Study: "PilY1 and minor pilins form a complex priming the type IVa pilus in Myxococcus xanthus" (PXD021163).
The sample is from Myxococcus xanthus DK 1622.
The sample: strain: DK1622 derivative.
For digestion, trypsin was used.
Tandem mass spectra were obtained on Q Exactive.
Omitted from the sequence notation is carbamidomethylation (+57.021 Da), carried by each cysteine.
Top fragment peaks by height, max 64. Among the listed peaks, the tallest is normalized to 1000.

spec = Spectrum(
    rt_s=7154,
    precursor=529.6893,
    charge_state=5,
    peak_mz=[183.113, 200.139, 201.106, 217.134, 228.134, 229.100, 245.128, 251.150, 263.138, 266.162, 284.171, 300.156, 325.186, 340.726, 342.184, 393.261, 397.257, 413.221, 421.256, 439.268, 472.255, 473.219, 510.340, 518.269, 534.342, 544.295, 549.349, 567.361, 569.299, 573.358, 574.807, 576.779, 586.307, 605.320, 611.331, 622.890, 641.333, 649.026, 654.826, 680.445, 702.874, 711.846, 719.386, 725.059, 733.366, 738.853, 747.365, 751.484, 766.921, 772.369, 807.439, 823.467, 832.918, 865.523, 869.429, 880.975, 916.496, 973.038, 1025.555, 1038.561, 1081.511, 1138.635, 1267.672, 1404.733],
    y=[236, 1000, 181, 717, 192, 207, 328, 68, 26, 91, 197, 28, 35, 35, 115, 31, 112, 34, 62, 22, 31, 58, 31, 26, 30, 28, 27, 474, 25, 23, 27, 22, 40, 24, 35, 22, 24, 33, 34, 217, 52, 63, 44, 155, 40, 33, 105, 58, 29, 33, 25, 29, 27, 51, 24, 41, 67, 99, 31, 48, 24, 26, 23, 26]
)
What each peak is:
| m/z | ion |
|---|---|
| 200.14 | a2+ |
| 201.11 | internal PM-CO |
| 217.13 | internal PF-CO |
| 228.13 | b2+ |
| 229.10 | internal PM |
| 245.13 | internal PF |
| 251.15 | internal LH |
| 266.16 | y2-H2O+ |
| 284.17 | y2+ |
| 300.16 | internal LAD |
| 325.19 | b3+ |
| 340.73 | y6++ |
| 342.18 | internal PFP |
| 397.26 | y3+ |
| 413.22 | internal PMLA |
| 421.26 | internal GILH |
| 472.26 | b4+ |
| 473.22 | internal PFPM |
| 510.34 | y4+ |
| 567.36 | y5+ |
| 586.31 | internal PFPML |
| 611.33 | y16+++ |
| 641.33 | internal PMLADI |
| 649.03 | y17+++ |
| 680.45 | y6+ |
| 702.87 | y12++ |
| 725.06 | y19+++ |
| 751.48 | y7+ |
| 766.92 | y13++ |
| 823.47 | y14++ |
| 865.52 | y8+ |
| 880.98 | y15++ |
| 916.50 | y16++ |
| 973.04 | y17++ |
| 1025.56 | y9+ |
| 1038.56 | y18++ |
| 1138.64 | y10+ |
| 1267.67 | y11+ |
| 1404.73 | y12+ |
ID: NLPFPMLADIKHELCNALGILHK
Confidence in the match: 0.50
Lower-ranked matches: NLPFPMLADLKHELCNALGILHK, 0.50